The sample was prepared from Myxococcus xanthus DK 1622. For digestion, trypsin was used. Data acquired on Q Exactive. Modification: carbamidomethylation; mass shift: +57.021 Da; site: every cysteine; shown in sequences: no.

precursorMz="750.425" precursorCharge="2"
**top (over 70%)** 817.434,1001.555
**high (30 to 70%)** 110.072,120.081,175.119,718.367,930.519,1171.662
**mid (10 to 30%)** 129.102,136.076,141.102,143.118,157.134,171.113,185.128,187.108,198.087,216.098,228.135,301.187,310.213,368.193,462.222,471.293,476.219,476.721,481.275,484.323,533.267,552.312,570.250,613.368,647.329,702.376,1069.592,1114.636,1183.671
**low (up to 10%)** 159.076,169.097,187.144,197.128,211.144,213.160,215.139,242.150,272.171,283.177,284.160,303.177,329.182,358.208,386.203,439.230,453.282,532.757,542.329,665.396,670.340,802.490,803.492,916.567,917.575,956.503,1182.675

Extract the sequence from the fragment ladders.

A neutral mass of 1498.835 Da follows from the precursor at m/z 750.425 with charge 2+.

y series (read from the C-terminus; start 19.018, water plus a proton):
y1 175.119: +156.101 = R
y2 303.177: +128.058 = Q
y(n) 647.329: +344.152 = a gap of unknown composition
y(n) 718.367: +71.038 = A
y(n) 817.434: +99.067 = V
y(n) 930.519: +113.085 = L/I
y(n) 1001.555: +71.036 = A
y(n) 1114.636: +113.081 = L/I
y(n) 1171.662: +57.026 = G
Interval from the last y ion to the full peptide (MH+): 328.18 = a gap of unknown composition

Reading the b ions from the N-terminus, with a proton (1.007) as the start:
b2 159.076: +158.069 = a gap consistent with A + S, or G + T
b3 216.098: +57.022 = G
b4 329.182: +113.084 = L/I
b5 386.203: +57.021 = G

The steps fix [gap 158.069]GLGLALVA[gap 344.152]QR, where a mass stands for residues that they leave open. Any L could be I.

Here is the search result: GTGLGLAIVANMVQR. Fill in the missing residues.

The gap of 158.069 is GT, calculated 158.069.
The gap of 344.152 is NMV, calculated 344.152.
Total: 1498.829 Da calculated, 1498.835 Da from the precursor.

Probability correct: 0.99
Assignments: 143.118 -> internal GL-CO; 157.134 -> internal LA-CO; 159.076 -> b2; 171.113 -> internal GL; 175.119 -> y1; 185.128 -> internal LA; 198.087 -> b3-H2O; 213.160 -> internal IV; 216.098 -> b3; 228.135 -> internal VQ; 242.150 -> internal GLA; 301.187 -> a4; 303.177 -> y2; 329.182 -> b4; 358.208 -> a5; 368.193 -> b5-H2O; 386.203 -> b5; 481.275 -> b6-H2O; 552.312 -> b7-H2O; 647.329 -> y5; 665.396 -> b8-H2O; 718.367 -> y6; 817.434 -> y7; 930.519 -> y8; 1001.555 -> y9; 1114.636 -> y10; 1171.662 -> y11